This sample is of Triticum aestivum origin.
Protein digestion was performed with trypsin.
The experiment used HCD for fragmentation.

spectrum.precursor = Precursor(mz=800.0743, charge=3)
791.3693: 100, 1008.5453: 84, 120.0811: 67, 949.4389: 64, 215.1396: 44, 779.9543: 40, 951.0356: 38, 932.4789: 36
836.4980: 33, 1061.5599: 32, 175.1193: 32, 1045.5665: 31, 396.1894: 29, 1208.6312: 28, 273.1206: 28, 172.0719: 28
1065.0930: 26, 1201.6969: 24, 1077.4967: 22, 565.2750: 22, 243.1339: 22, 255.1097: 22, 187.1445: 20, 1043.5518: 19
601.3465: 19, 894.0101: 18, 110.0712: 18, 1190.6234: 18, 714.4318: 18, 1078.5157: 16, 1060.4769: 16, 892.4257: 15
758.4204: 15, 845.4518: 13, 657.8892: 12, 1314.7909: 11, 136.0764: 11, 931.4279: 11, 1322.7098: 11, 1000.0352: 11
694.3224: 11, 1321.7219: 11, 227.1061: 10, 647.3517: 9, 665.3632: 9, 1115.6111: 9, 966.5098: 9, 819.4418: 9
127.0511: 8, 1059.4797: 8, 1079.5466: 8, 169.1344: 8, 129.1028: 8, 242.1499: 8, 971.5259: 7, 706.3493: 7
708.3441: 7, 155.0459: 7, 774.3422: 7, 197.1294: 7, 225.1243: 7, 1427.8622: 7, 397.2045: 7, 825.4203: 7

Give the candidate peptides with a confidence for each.
- ELLATHPGLEFLQGTPEFQDR (99%)

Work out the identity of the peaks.
mz,ion
110.0712,imm(H)
120.0811,imm(F)
175.1193,y1
215.1396,a2
225.1243,b2-18
242.1499,int. LQ
243.1339,b2
273.1206,y2-17
396.1894,y6^2
565.2750,y4
647.3517,b6-18
665.3632,b6
694.3224,y5
774.3422,y6-17
791.3693,y6
819.4418,b8
892.4257,y7
931.4279,y8-18
949.4389,y8
1043.5518,b10-18
1059.4797,y9-18
1060.4769,y9-17
1061.5599,b10
1077.4967,y9
1190.6234,b11-18
1208.6312,b11
1321.7219,b12

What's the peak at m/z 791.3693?
Ion: y6. m/z: 791.3693. Corresponds to the last 6 residues (PEFQDR), charge 1+.

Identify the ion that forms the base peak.
m/z 791.3693 corresponds to y6, i.e. the last 6 residues (PEFQDR), charge 1+.